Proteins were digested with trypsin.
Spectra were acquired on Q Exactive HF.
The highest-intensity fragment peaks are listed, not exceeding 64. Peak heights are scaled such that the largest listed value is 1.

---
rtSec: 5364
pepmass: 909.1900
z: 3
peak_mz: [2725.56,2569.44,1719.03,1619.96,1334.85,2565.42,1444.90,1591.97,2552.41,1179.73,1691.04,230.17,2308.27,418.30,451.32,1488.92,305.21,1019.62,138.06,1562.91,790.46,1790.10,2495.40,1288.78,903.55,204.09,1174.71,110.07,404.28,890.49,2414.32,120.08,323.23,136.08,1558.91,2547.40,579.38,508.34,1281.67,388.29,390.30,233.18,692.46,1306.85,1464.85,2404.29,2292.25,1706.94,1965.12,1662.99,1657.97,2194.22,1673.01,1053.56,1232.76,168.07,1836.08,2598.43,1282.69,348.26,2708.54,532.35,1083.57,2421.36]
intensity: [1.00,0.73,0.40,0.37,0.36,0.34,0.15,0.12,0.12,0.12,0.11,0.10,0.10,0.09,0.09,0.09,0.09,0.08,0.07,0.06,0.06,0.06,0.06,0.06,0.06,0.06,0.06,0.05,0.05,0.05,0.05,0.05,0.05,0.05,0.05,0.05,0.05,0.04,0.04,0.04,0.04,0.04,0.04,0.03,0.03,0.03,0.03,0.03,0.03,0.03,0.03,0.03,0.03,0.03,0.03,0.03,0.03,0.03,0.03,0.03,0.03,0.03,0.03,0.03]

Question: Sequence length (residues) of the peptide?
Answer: Residue count: 19.

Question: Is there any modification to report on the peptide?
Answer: Affirmative: a TMTpro tag on the N-terminus and a TMTpro tag on K19.

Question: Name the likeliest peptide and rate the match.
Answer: [TMTpro]-INTQEYLDVLGRPMVLAGK[TMTpro] 99%

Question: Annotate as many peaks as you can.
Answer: 451.32 -> y1 | 508.34 -> y2 | 579.38 -> y3 | 692.46 -> y4 | 1019.62 -> y7 | 1232.76 -> y9 | 1444.90 -> y11 | 1673.01 -> y13 | 1836.08 -> y14 | 1965.12 -> y15 | 2194.22 -> y17 | 2308.27 -> y18 | 418.30 -> b1 | 532.35 -> b2 | 890.49 -> b5 | 1053.56 -> b6 | 1281.67 -> b8 | 1706.94 -> b12 | 390.30 -> a1 | 2725.56 -> precursor | 136.08 -> imm Y | 305.21 -> whole tag

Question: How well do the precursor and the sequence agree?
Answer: Error in ppm: -0.4 (calculated m/z 909.1904).